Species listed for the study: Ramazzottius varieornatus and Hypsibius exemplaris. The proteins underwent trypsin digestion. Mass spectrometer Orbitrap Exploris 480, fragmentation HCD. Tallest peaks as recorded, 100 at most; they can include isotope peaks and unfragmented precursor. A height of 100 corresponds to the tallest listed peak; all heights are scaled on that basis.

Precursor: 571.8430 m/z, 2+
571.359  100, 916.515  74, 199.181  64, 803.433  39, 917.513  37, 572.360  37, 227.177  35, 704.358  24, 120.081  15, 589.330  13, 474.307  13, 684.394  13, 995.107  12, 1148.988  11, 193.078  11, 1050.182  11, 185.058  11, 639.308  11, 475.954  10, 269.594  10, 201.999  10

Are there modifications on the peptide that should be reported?
None.

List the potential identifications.
IIIVDDSIVR, probability 0.99

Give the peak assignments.
474.307 y4, 589.330 y5, 704.358 y6, 803.433 y7, 916.515 y8, 227.177 b2, 199.181 a2, 917.513 y8 isotope

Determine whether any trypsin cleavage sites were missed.
No missed sites.

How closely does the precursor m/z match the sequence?
Expected m/z 571.8426; deviation +0.7 ppm.